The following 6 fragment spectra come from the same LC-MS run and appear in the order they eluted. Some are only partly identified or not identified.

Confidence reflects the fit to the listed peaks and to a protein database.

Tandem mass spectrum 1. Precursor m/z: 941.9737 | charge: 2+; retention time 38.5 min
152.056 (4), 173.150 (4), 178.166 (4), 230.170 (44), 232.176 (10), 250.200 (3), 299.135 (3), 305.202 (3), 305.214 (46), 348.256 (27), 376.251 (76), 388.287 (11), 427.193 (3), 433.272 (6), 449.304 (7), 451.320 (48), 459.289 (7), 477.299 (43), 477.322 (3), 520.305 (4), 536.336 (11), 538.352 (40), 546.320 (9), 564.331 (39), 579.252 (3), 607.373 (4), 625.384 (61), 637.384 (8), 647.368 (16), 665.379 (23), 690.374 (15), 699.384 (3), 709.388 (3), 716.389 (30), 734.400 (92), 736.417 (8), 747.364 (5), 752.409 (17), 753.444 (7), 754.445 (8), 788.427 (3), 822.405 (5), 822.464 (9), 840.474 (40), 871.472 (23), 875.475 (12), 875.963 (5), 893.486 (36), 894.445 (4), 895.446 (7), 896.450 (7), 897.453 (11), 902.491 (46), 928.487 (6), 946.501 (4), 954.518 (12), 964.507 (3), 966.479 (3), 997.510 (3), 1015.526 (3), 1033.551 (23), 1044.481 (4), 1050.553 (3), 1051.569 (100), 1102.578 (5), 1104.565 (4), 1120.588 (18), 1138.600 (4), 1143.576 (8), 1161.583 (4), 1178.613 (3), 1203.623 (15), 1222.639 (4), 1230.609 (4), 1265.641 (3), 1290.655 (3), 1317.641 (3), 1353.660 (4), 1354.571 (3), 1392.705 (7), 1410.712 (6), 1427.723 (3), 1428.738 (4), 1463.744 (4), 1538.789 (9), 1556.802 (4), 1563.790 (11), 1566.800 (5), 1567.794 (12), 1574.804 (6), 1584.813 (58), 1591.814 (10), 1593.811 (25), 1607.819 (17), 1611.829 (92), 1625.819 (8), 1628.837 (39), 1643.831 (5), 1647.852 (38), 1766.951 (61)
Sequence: [+304.2071]-ATSTS[+79.9663]PNSQSSK[+304.2071] 99%
Mass error: -0.1 ppm; Matched intensity: 48%; Neutral mass: 1881.933 Da
Peak assignments:
451.320 y1 +K[+304.2071]
538.352 y2 +S
625.384 y3 +S
753.444 y4 +Q
840.474 y5 +S
954.518 y6 +N
1051.569 y7 +P
376.251 b1 +[+304.2071]-A
477.299 b2 +T
564.331 b3 +S
665.379 b4 +T
607.373 y3-H2O
736.417 y4-NH3
822.464 y5-H2O
1033.551 y7-H2O
1120.588 y8-H3PO4
459.289 b2-H2O
546.320 b3-H2O
647.368 b4-H2O
734.400 b5-H3PO4
348.256 a1
449.304 a2
536.336 a3
637.384 a4
299.135 PNS internal
427.193 PNSQ internal
305.214 whole tag

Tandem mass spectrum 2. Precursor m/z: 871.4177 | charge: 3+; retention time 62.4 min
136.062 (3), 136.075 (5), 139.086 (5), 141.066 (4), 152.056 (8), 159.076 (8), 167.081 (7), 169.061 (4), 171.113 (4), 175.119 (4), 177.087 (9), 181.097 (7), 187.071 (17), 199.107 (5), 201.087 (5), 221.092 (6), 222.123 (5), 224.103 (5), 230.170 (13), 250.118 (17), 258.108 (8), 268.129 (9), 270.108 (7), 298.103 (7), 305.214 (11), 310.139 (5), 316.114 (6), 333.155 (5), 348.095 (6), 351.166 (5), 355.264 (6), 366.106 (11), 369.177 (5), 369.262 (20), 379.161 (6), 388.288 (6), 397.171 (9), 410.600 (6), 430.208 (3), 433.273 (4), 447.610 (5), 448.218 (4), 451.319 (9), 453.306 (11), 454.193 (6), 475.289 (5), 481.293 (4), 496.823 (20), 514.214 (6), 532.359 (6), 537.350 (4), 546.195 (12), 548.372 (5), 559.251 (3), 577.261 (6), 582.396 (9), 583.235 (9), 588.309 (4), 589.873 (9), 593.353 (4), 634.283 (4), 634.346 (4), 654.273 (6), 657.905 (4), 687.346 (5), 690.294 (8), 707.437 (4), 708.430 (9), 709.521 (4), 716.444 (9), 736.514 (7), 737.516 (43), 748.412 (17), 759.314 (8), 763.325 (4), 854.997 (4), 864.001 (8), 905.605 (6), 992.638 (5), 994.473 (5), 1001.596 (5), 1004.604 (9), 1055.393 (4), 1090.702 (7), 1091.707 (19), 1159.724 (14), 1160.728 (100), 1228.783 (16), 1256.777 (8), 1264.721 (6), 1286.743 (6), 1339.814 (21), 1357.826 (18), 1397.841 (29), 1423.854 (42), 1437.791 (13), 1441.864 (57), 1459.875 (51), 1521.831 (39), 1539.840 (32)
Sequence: [+304.2071]-K[+304.2071]PASVS[+79.9663]PTTPTS[+79.9663]PTEGEAS 50%; or [+304.2071]-K[+304.2071]PASVSPTT[+79.9663]PTS[+79.9663]PTEGEAS 25%; or [+304.2071]-K[+304.2071]PASVSPT[+79.9663]TPTS[+79.9663]PTEGEAS 10%
The doubt is over which residue is modified.
Neutral mass: 2611.231 Da
Peak assignments for the leading candidate:
177.087 y2 +AS
690.294 y7
1055.393 y10 +PTS[+79.9663]
737.516 b1 +[+304.2071]-K[+304.2071]
369.262 b1²⁺
905.605 b3 +PA
453.306 b3²⁺
992.638 b4 +S
496.823 b4²⁺
1091.707 b5 +V
159.076 y2-H2O
759.314 y8-H3PO4
537.350 b5-H2O²⁺
1160.728 b6-H3PO4
1459.875 b9-H3PO4
1539.840 b9-H2O
709.521 a1
258.108 GEA internal
298.103 EGE-H2O internal
316.114 EGE internal
348.095 S[+79.9663]PT-H2O internal
366.106 S[+79.9663]PT internal
514.214 PTEGE internal
305.214 whole tag

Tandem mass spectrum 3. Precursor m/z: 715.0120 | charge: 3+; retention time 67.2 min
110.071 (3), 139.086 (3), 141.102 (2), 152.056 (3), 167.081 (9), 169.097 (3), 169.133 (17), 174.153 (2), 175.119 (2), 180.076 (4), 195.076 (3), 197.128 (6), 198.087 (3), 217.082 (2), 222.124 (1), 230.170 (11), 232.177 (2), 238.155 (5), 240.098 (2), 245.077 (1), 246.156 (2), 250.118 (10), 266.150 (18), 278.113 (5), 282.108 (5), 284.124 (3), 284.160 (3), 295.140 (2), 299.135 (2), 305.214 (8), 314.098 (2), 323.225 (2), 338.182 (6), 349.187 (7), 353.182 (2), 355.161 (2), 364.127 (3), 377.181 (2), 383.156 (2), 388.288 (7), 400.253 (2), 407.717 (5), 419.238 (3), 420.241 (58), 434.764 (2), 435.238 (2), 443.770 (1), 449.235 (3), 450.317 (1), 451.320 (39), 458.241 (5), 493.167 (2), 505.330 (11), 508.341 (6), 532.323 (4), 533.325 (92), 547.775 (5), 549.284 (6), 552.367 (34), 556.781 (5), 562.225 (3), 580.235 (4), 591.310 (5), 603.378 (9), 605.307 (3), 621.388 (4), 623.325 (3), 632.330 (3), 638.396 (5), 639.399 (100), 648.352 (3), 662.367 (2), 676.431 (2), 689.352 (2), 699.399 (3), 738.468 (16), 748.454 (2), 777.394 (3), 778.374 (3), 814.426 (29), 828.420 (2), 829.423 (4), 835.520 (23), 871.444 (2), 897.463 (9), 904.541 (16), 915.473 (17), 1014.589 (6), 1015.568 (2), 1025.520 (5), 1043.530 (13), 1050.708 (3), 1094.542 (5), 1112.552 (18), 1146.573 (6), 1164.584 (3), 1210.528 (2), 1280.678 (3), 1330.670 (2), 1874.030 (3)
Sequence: [+304.2071]-DIPS[+79.9663]DTQS[+79.9663]PVSTK[+304.2071] 98%
Mass error: -0.1 ppm; Matched intensity: 64%; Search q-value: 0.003; Neutral mass: 2142.014 Da
Peak assignments:
451.320 y1 +K[+304.2071]
552.367 y2 +T
639.399 y3 +S
738.468 y4 +V
835.520 y5 +P
420.241 b1 +[+304.2071]-D
533.325 b2 +I
621.388 y3-H2O
904.541 y6-H3PO4
556.781 y7-H2O²⁺
699.399 b4-H3PO4
814.426 b5-H3PO4
915.473 b6-H3PO4
1043.530 b7-H3PO4
1210.528 b8-H3PO4
505.330 a2
169.133 PV-CO internal
197.128 PV internal
217.082 DT internal
266.150 PVS-H2O internal
284.160 PVS internal
364.127 S[+79.9663]PV internal
493.167 IPS[+79.9663]D internal
305.214 whole tag

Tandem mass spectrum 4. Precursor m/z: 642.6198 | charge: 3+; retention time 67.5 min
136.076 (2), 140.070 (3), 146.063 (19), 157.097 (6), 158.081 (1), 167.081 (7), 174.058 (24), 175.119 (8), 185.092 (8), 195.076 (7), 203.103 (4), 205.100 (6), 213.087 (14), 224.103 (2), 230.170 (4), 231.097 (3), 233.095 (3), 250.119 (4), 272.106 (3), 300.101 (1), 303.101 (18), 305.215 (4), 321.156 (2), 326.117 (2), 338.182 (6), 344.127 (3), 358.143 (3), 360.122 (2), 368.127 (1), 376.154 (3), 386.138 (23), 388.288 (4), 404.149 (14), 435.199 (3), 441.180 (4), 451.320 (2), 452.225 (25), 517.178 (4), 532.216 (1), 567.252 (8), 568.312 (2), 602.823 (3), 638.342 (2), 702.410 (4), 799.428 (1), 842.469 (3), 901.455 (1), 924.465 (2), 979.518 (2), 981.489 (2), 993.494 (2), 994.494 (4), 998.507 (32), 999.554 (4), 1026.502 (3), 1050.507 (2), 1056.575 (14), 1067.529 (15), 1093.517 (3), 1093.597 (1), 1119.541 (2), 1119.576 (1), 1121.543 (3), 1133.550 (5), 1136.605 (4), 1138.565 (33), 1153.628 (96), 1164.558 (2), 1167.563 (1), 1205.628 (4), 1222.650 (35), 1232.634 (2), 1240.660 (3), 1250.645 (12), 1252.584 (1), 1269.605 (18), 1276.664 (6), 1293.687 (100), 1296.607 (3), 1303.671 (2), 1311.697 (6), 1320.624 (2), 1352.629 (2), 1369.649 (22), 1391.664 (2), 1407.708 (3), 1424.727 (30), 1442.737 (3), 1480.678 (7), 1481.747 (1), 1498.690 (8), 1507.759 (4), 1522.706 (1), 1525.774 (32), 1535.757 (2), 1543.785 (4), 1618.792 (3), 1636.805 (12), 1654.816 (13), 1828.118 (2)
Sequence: [+42.0106]-METMAS[+79.9663]PGK[+304.2071]DNYR 98%
Mass error: -0.5 ppm; Matched intensity: 62%; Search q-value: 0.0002; Neutral mass: 1924.838 Da
Peak assignments:
175.119 y1 +R
338.182 y2 +Y
452.225 y3 +N
567.252 y4 +D
999.554 y5 +K[+304.2071]
1056.575 y6 +G
1153.628 y7 +P
1320.624 y8 +S[+79.9663]
1391.664 y9 +A
1522.706 y10 +M
174.058 b1 +[+42.0106]-M
303.101 b2 +E
404.149 b3 +T
321.156 y2-NH3
435.199 y3-NH3
1136.605 y7-NH3
568.312 y7-H2O²⁺
1222.650 y8-H3PO4
1293.687 y9-H3PO4
1424.727 y10-H3PO4
1525.774 y11-H3PO4
1654.816 y12-H3PO4
386.138 b3-H2O
517.178 b4-H2O
146.063 a1
376.154 a3
203.103 ET-CO internal
205.100 TM-CO internal
213.087 ET-H2O internal
231.097 ET internal
233.095 TM internal
702.410 PGK[+304.2071]D internal
979.518 PGK[+304.2071]DNY internal
136.076 imm Y
305.215 whole tag

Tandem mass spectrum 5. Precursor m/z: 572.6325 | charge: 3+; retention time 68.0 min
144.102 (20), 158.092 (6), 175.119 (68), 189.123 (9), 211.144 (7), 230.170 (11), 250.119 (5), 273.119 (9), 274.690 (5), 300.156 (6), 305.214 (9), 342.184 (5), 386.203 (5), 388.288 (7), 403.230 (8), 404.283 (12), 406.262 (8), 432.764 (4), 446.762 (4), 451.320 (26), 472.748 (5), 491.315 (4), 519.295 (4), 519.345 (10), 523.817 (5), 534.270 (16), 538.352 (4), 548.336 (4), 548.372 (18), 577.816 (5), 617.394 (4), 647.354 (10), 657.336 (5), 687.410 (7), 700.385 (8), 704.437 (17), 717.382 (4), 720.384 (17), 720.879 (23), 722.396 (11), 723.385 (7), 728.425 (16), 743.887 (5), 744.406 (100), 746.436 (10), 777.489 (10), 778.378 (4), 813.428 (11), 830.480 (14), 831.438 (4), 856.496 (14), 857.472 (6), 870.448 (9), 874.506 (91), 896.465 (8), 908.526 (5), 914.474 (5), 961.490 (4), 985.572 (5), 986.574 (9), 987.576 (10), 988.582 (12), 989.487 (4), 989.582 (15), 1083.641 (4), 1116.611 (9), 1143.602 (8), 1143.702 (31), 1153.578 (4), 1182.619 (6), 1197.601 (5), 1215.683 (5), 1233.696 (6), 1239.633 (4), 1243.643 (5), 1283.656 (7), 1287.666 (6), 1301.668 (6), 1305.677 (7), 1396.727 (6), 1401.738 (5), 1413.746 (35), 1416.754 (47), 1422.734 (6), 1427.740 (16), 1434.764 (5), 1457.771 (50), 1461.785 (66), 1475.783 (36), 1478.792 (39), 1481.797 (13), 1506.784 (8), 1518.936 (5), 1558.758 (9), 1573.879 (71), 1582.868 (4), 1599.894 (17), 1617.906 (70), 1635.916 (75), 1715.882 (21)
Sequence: [+304.2071]-VSGRTS[+79.9663]PLMLDR 90%; or [+304.2071]-VSGRT[+79.9663]SPLMLDR 5%
The doubt is over which residue is modified.
Mass error: -0.3 ppm; Matched intensity: 29%; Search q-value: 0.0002; Neutral mass: 1714.876 Da
Peak assignments for the leading candidate:
175.119 y1 +R
403.230 y3 +LD
534.270 y4 +M
647.354 y5 +L
744.406 y6 +P
404.283 b1 +[+304.2071]-V
491.315 b2 +S
548.336 b3 +G
704.437 b4 +R
1182.619 b8
657.336 b9²⁺ +M
158.092 y1-NH3
273.119 y2-NH3
386.203 y3-NH3
813.428 y7-H3PO4
914.474 y8-H3PO4
687.410 b4-NH3
874.506 b6-H3PO4
1215.683 b9-H3PO4
722.396 b11-H3PO4²⁺
1715.882 parent
342.184 PLM internal
305.214 whole tag

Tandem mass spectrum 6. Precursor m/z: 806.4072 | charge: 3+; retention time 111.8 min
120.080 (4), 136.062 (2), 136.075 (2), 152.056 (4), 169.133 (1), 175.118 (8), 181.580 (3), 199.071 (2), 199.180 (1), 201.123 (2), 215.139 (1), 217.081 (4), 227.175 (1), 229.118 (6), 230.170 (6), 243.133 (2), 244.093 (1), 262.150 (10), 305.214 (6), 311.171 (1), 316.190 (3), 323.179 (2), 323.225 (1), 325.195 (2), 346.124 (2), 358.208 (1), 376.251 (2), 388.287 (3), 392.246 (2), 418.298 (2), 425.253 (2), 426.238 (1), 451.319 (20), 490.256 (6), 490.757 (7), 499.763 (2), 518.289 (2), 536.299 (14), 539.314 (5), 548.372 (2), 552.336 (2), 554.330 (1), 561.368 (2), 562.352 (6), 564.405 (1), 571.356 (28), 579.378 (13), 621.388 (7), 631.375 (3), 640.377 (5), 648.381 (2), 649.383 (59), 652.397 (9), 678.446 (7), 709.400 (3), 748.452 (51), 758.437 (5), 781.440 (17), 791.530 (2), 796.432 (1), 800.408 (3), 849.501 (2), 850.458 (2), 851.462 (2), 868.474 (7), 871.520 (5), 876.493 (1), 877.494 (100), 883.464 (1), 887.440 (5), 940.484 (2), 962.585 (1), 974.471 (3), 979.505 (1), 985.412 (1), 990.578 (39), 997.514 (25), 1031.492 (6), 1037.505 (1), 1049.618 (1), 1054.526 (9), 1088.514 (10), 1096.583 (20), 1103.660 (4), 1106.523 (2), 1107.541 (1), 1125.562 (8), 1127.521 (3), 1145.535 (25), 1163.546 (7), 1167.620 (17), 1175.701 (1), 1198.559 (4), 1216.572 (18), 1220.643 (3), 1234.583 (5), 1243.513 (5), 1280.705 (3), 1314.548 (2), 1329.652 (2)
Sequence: [+304.2071]-SGSIVELLAGGGSSC[+57.0215]S[+79.9663]PVLSR 99%
Mass error: +0.2 ppm; Matched intensity: 60%; Neutral mass: 2416.200 Da
Peak assignments:
175.118 y1 +R
262.150 y2 +S
571.356 y5 +PVL
985.412 y8 +SC[+57.0215]S[+79.9663]
1243.513 y12
1314.548 y13 +A
392.246 b1 +[+304.2071]-S
536.299 b3 +GS
649.383 b4 +I
748.452 b5 +V
877.494 b6 +E
990.578 b7 +L
1103.660 b8 +L
358.208 y3-NH3
554.330 y5-NH3
640.377 y6-H3PO4
887.440 y8-H3PO4
974.471 y9-H3PO4
1031.492 y10-H3PO4
1088.514 y11-H3PO4
1145.535 y12-H3PO4
1216.572 y13-H3PO4
1329.652 y14-H3PO4
518.289 b3-H2O
631.375 b4-H2O
621.388 a4
849.501 a6
962.585 a7
800.408 parent-H2O³⁺
199.180 LL-CO internal
201.123 SI internal
215.139 EL-CO internal
227.175 LL internal
229.118 VE internal
243.133 EL internal
305.214 whole tag

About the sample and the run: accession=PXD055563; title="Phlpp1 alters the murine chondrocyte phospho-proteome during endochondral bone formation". Sample species: Mus musculus. Recorded for this sample: material: chondrocytes; extract: phosphopeptide enriched (Fe-NTA); fraction: 09. The proteins had been digested by trypsin. Which instrument? Orbitrap Fusion Lumos.